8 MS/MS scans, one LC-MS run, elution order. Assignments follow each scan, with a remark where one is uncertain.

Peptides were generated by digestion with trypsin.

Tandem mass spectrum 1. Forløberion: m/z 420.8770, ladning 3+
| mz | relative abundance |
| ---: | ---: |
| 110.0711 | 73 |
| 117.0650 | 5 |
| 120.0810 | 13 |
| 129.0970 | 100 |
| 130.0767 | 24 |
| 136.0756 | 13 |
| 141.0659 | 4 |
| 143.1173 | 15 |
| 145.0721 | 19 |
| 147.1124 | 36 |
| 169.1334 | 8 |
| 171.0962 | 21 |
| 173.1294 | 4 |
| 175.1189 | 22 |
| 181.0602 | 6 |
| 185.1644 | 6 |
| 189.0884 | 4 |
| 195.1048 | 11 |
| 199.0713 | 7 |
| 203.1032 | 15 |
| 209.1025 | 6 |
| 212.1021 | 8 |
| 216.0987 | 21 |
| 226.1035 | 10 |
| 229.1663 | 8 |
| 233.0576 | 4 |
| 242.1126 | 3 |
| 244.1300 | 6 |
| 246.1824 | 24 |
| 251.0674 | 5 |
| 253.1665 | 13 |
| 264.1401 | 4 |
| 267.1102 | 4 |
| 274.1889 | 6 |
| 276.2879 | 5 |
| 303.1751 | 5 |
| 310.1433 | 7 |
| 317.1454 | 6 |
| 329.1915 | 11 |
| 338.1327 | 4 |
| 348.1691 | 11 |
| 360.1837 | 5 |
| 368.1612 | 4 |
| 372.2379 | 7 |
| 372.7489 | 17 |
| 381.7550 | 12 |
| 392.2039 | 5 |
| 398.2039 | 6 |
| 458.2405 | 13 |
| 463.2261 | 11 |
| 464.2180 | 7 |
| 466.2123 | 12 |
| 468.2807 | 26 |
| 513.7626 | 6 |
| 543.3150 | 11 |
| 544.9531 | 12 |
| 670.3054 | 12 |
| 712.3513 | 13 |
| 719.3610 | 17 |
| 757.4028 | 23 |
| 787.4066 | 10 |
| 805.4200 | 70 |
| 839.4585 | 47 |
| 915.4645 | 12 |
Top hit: TNEPVDDKDVK selected as M+1
P(correct): 98%
Close rivals: none
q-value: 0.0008
Stretches of unproven order: T1-N2, P4-V5, D6-D9
Annotation: 147.1124 y1, 246.1824 y2, 216.0987 b2, 719.3610 y6, 458.2405 y8^2, 199.0713 b2-NH3, 317.1454 a3, 513.7626 y9-H2O^2, 360.1837 y6^2

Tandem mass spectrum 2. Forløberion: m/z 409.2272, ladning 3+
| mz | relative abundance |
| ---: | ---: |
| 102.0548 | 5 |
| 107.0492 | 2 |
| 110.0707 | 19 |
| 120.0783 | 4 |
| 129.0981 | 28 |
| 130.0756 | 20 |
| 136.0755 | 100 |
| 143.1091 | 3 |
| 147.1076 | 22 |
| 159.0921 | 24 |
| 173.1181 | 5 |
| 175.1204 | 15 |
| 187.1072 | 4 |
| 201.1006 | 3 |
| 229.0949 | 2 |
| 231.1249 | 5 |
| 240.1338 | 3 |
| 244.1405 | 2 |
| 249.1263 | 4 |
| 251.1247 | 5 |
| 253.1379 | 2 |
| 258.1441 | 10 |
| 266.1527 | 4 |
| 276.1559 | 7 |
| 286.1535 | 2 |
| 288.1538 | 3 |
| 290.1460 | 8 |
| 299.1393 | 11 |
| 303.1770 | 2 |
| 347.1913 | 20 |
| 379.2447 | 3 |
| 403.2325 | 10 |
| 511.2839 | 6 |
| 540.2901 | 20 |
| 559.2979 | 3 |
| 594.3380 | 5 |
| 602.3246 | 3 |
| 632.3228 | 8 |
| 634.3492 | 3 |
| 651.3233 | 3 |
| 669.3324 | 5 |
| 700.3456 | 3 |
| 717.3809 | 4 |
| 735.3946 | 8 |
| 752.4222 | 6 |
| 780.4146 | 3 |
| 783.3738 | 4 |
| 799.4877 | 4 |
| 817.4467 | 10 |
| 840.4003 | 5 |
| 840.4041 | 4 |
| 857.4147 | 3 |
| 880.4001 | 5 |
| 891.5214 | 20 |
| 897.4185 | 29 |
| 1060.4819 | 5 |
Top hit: KHINTWVAEK
P(correct): 75%
Close rivals: none
Annotation: 159.0921 imm(W), 540.2901 b9^2, 347.1913 y3, 110.0707 imm(H), 258.1441 y2-H2O, 276.1559 y2, 752.4222 a6, 102.0548 imm(E), 594.3380 b5, 780.4146 b6, 379.2447 b3

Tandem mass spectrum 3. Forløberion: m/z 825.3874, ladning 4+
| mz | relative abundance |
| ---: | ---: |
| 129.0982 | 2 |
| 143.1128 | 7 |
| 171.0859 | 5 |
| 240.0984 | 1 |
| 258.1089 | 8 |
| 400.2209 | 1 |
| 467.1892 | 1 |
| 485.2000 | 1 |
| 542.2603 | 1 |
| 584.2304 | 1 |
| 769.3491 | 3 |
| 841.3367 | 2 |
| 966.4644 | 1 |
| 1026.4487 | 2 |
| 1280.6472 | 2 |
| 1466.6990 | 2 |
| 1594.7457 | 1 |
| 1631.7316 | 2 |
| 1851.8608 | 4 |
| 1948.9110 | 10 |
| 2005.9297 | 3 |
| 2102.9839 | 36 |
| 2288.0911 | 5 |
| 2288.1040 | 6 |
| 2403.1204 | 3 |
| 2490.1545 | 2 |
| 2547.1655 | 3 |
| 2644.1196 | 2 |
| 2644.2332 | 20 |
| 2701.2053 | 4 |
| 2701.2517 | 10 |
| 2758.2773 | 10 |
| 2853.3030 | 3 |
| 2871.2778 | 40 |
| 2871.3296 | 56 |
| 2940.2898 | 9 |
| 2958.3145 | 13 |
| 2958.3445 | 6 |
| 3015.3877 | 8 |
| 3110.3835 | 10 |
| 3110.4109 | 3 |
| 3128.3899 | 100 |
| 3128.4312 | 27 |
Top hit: GIP[+15.9949]GSP[+15.9949]GGPGSDGKPGPP[+15.9949]GSQGETGRP[+15.9949]GPP[+15.9949]GSP[+15.9949]GPR
P(correct): 60%
Close rivals: none
Annotation: 2871.3296 y31, 2102.9839 y22, 3128.4312 y34, 2644.2332 y28, 2758.2773 y30, 1948.9110 y20, 2701.2517 y29, 3015.3877 y33, 258.1089 internal-P[+15.9949]GS, 2958.3445 y32, 2288.1040 y24, 1851.8608 y19, 2853.3030 y31-H2O, 2005.9297 y21, 2403.1204 y25, 3110.4109 y34-H2O, 2547.1655 y27, 2490.1545 y26, 1466.6990 y15, 1280.6472 y13, 1594.7457 y16, 485.2000 internal-P[+15.9949]GSP[+15.9949]GG, 240.0984 internal-P[+15.9949]GS-H2O, 966.4644 y10, 542.2603 internal-PGSDGK

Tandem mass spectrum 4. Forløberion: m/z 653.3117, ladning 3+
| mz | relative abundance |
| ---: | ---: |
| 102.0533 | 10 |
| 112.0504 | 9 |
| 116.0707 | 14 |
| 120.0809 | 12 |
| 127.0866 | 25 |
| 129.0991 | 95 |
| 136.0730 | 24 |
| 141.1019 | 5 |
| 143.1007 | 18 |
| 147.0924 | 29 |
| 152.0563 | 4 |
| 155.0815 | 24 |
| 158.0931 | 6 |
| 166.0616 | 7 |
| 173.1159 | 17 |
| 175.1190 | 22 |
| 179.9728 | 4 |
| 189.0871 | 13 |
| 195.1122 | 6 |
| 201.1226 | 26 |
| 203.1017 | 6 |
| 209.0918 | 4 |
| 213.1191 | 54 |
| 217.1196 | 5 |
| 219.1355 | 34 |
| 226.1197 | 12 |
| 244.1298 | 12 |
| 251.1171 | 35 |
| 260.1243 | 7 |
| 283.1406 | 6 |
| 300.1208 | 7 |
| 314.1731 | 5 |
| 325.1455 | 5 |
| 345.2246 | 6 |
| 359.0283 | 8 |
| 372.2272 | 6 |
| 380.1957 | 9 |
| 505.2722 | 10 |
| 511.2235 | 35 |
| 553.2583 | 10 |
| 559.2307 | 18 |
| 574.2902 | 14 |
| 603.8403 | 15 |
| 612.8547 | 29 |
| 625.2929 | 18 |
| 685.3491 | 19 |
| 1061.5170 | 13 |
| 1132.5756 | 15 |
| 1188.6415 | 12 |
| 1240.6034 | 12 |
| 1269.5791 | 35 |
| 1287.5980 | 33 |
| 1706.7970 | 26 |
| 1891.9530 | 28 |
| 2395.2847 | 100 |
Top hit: IHESGEKDSEGTINDVAR selected as M+1
P(correct): 65%
Close rivals: none
Annotation: 1287.5980 y12-NH3, 1706.7970 y16, 175.1190 y1, 173.1159 y3^2, 574.2902 y5, 1061.5170 y10, 380.1957 b3, 345.2246 y3, 158.0931 y1-NH3

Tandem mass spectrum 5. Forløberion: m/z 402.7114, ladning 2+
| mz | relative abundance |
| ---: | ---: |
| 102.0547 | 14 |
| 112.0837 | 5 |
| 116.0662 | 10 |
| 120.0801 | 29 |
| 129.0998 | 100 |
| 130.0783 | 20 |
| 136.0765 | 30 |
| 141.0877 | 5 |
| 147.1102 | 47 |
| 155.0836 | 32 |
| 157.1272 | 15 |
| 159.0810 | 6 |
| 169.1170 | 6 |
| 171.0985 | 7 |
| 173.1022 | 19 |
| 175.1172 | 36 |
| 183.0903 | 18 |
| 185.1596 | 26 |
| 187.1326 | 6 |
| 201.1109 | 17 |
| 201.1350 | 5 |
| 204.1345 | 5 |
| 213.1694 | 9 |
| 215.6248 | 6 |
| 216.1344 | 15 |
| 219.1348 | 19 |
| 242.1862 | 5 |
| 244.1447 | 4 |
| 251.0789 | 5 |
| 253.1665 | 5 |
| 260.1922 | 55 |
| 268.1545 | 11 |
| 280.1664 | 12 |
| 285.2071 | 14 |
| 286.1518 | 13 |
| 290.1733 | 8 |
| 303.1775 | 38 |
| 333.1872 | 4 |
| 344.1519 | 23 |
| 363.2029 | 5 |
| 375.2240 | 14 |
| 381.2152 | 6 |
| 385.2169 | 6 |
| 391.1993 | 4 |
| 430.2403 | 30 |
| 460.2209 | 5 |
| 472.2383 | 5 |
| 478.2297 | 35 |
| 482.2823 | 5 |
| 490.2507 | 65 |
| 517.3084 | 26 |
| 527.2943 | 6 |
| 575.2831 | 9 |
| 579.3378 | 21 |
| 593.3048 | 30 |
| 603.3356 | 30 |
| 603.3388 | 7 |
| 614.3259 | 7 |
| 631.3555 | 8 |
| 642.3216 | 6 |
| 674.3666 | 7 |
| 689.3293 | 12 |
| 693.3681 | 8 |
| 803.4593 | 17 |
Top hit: EAIDDIK selected as M+1
P(correct): 99%
Close rivals: none
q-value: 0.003
Stretches of unproven order: none
Annotation: 490.2507 y4, 260.1922 y2, 147.1102 y1, 603.3356 y5, 375.2240 y3, 102.0547 a1, 674.3666 y6, 472.2383 y4-H2O, 242.1862 y2-H2O

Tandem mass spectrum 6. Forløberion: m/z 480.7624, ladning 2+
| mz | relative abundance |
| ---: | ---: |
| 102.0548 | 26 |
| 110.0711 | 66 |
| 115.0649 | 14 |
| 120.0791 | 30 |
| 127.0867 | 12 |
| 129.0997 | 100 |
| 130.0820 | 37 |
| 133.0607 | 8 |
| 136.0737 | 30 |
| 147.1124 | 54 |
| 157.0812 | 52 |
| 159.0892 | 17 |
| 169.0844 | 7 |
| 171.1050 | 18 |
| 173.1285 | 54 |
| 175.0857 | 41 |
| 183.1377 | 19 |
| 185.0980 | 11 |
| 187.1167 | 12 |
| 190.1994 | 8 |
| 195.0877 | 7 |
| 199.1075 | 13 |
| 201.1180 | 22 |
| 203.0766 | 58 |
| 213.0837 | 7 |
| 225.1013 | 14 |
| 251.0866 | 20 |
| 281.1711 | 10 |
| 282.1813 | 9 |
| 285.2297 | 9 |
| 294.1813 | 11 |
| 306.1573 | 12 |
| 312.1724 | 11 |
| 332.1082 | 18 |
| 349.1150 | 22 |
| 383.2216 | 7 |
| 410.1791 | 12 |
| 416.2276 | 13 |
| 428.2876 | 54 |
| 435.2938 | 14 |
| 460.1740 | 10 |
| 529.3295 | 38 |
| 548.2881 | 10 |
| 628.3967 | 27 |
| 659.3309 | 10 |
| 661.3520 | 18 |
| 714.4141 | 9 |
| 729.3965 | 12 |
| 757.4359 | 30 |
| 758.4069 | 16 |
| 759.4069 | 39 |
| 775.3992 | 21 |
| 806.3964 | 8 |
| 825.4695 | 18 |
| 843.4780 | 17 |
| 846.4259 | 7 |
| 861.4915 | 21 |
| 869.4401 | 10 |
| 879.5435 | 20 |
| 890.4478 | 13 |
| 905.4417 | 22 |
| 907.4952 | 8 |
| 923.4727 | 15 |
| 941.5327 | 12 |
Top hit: SDEVTPLAK selected as M+1
P(correct): 90%
Close rivals: none
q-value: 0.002
Stretches of unproven order: S1-D2, P6-A8
Annotation: 129.0997 y1-H2O, 428.2876 y4, 147.1124 y1, 529.3295 y5, 757.4359 y7, 628.3967 y6, 102.0548 imm(E), 332.1082 b3

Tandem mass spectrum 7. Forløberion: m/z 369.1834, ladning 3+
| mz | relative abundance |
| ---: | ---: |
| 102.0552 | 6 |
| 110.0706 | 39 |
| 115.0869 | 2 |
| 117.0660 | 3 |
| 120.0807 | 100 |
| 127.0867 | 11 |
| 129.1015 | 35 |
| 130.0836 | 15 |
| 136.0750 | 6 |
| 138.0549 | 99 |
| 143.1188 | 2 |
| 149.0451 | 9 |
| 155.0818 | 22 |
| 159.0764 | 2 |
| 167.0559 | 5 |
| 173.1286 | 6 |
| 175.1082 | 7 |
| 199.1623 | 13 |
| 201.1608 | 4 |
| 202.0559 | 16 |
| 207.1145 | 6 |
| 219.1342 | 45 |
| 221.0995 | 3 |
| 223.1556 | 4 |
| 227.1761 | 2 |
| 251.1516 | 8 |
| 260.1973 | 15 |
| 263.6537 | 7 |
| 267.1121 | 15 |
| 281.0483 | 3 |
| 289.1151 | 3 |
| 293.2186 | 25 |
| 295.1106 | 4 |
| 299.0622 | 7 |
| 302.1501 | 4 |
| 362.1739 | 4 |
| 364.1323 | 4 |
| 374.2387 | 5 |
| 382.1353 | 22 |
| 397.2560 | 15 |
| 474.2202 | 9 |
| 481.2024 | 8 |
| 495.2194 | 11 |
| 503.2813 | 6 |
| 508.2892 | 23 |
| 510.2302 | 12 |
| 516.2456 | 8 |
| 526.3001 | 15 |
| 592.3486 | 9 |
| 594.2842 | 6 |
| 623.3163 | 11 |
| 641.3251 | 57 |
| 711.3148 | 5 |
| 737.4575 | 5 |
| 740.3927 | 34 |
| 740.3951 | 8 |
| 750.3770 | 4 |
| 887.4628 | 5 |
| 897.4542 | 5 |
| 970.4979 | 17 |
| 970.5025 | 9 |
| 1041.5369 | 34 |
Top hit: AM[+15.9949]FVDEHLK
P(correct): 99%
Close rivals: none
Mass error: +0.9 ppm
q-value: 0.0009
Stretches of unproven order: A1-M2, L8-K9
Annotation: 120.0807 imm(F), 641.3251 y5, 110.0706 imm(H), 129.1015 y1-H2O, 740.3927 y6, 508.2892 y4-H2O, 155.0818 b2-CH4SO, 382.1353 internal-DEH, 970.4979 y8-CH4SO, 260.1973 y2, 526.3001 y4, 397.2560 y3, 495.2194 internal-DEHL, 623.3163 y5-H2O, 481.2024 internal-VDEH, 516.2456 b5-CH4SO, 263.6537 y4^2, 102.0552 imm(E), 887.4628 y7, 302.1501 b3-CH4SO, 362.1739 internal-FVD

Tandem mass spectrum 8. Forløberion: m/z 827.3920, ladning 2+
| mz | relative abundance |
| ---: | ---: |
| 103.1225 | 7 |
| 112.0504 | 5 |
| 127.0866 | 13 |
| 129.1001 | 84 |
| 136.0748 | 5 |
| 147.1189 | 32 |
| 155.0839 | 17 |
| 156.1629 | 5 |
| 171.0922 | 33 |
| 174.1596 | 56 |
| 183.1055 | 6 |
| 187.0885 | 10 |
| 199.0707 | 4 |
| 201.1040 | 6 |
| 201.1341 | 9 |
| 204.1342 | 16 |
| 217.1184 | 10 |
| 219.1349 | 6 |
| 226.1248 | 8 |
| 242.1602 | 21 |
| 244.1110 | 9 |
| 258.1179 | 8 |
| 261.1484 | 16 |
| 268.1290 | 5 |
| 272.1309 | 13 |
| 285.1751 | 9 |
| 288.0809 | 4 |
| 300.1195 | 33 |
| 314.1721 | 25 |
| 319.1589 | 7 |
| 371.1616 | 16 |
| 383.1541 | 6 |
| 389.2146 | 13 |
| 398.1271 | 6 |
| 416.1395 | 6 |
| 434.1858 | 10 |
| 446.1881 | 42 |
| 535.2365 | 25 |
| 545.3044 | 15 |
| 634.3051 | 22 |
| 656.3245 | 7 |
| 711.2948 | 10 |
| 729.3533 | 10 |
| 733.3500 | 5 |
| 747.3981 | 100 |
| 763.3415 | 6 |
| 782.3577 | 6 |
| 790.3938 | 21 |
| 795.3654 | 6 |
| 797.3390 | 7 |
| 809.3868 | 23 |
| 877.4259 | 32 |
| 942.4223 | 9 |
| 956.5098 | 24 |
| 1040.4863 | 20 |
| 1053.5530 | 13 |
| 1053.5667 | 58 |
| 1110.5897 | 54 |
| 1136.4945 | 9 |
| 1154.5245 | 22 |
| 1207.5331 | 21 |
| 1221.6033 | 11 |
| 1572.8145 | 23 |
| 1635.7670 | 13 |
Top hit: LGSNQNYSGVVTDDGK
P(correct): 99%
Close rivals: none
Mass error: +3.2 ppm
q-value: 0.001
Stretches of unproven order: L1-Q5, G9-V10, G15-K16
Annotation: 877.4259 y9, 535.2365 y5, 1154.5245 y11, 634.3051 y6, 790.3938 y8, 1040.4863 y10, 204.1342 y2, 434.1858 y4, 319.1589 y3, 136.0748 imm(Y)